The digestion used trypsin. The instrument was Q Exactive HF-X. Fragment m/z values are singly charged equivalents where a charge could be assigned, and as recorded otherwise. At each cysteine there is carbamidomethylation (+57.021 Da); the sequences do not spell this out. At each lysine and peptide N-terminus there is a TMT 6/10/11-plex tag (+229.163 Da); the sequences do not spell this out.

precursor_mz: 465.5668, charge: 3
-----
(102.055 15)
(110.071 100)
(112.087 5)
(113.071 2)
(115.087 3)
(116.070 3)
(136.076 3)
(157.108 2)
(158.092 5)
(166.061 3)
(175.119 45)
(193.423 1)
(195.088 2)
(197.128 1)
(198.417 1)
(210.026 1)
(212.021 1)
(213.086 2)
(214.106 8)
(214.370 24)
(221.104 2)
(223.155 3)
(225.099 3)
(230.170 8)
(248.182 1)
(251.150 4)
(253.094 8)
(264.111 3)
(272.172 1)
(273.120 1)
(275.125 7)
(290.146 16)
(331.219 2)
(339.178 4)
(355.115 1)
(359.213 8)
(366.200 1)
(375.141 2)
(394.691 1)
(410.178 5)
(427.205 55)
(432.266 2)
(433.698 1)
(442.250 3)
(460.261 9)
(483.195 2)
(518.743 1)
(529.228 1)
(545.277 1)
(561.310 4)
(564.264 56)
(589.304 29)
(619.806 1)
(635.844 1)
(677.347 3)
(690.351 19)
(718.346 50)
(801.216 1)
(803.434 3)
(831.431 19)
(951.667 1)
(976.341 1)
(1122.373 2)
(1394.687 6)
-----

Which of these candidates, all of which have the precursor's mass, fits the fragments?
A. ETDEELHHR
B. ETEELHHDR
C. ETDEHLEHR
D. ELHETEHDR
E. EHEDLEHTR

It's B: ETEELHHDR.

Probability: 0.99
What each peak is: 102.055 (imm E); 110.071 (imm H); 112.087 (imm R-NH3); 157.108 (y1-H2O); 158.092 (y1-NH3); 175.119 (y1); 214.106 (y3++); 223.155 (int LH-CO); 225.099 (int HD-CO); 230.170 (tag ion); 251.150 (int LH); 253.094 (int HD); 273.120 (y2-NH3); 275.125 (int HH); 290.146 (y2); 331.219 (a1); 339.178 (y5++); 359.213 (b1); 394.691 (y6-H2O++); 410.178 (y3-NH3); 427.205 (y3); 432.266 (a2); 442.250 (b2-H2O); 460.261 (b2); 518.743 (y8++); 561.310 (a3); 564.264 (y4); 589.304 (b3); 677.347 (y5); 690.351 (a4); 718.346 (b4); 803.434 (a5); 831.431 (b5); 1394.687 (parent)